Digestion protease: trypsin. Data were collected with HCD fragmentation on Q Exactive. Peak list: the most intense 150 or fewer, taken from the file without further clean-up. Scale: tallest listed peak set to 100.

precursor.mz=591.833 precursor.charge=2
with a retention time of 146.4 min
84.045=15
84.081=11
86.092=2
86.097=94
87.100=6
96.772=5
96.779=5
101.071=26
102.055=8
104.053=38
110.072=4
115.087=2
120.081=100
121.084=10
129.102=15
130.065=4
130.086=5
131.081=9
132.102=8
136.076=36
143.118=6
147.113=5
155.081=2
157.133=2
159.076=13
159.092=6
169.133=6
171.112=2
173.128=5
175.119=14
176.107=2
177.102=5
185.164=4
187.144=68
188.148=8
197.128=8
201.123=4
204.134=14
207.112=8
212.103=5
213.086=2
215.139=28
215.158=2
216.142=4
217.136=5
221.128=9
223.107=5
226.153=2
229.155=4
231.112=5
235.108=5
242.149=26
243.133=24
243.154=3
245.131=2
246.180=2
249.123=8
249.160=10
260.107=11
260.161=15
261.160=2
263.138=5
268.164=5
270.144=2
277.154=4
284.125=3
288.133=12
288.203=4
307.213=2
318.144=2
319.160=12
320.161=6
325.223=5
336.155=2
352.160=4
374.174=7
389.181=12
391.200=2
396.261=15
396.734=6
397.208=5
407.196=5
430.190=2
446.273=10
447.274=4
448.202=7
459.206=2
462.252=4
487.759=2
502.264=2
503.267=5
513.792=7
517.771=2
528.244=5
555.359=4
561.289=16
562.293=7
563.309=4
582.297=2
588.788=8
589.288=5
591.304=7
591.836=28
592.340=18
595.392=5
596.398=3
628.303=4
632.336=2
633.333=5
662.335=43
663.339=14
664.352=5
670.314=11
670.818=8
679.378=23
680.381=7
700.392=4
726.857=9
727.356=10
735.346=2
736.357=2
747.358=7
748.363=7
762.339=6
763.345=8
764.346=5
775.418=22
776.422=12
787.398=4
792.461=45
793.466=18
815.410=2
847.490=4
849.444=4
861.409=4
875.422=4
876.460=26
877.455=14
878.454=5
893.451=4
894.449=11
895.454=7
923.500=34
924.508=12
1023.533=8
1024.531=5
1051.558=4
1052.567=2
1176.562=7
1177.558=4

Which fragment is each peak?
132.102 [y1]; 260.161 [y2]; 391.200 [y3]; 633.333 [y5]; 787.398 [y7]; 226.153 [b2]; 325.223 [b3]; 396.261 [b4]; 679.378 [b7]; 792.461 [b8]; 396.734 [b8 2+]; 923.500 [b9]; 462.252 [b9 2+]; 1051.558 [b10]; 242.149 [y2-H2O]; 243.133 [y2-NH3]; 374.174 [y3-NH3]; 307.213 [b3-H2O]; 517.771 [b10-NH3 2+]; 591.836 [parent 2+]; 268.164 [PVA internal]; 284.125 [PGE internal]; 397.208 [PGEL internal]; 528.244 [PGELM internal]; 84.045 [imm. E-H2O]; 84.081 [imm. K-NH3]; 86.097 [imm. L/I]; 101.071 [imm. Q]; 102.055 [imm. E]; 104.053 [imm. M]; 87.100 [imm. L/I isotope]; 243.154 [y2-H2O isotope]; 261.160 [y2 isotope]; 592.340 [parent 2+ isotope]; 680.381 [b7 isotope]; 793.466 [b8 isotope]; 924.508 [b9 isotope]; 1052.567 [b10 isotope]

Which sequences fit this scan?
* KPVAPGELMQL (confidence 0.99)